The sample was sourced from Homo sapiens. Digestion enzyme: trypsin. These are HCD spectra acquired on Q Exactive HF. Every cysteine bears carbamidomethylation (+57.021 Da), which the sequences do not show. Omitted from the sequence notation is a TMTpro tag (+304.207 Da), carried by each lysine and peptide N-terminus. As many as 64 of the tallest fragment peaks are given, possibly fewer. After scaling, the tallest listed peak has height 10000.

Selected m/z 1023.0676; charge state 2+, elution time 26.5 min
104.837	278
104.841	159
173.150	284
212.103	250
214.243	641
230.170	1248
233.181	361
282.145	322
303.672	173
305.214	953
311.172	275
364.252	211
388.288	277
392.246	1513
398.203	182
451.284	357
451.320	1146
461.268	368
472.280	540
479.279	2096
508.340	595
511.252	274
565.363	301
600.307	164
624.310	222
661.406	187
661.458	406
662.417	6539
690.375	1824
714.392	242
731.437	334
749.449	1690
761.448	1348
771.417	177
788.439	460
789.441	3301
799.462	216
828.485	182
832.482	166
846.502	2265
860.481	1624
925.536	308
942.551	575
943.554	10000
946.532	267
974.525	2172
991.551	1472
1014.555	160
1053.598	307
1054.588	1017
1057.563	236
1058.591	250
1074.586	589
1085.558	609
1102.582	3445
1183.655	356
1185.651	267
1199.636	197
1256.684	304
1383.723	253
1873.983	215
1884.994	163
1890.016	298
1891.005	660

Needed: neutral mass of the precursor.
(m/z − 1.00728) × 2 = 2044.121 Da.

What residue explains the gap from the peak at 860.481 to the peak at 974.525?
Here the gap is 114.044, a match for asparagine (N) with its residue mass of 114.043.

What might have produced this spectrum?
SSPNVANQPPSPGGK
Conf.: 0.99

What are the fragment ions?
943.554: y_7, 662.417: y_4, 1102.582: b_8, 789.441: b_5, 846.502: y_6, 974.525: b_7, 479.279: b_2, 690.375: b_4, 749.449: y_5, 860.481: b_6, 392.246: b_1, 761.448: a_5, 451.320: y_1, 1054.588: y_8-NH3, 305.214: whole tag, 1085.558: b_8-NH3, 508.340: y_2, 1074.586: a_8, 472.280: y_7++, 461.268: b_2-H2O, 451.284: a_2, 731.437: y_5-H2O, 282.145: PPS internal, 925.536: y_7-H2O, 1053.598: y_8-H2O, 1256.684: y_10, 565.363: y_3, 311.172: PNV internal, 946.532: a_7, 1185.651: y_9, 1383.723: b_11, 212.103: PN internal, 624.310: PNVANQ internal, 364.252: a_1, 1199.636: b_9, 828.485: y_6-H2O, 398.203: SPNV internal, 832.482: a_6, 1014.555: p-NH3++

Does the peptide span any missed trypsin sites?
Zero.

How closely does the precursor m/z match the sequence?
The calculated m/z comes out at 1023.0672, for an error of +0.4 ppm.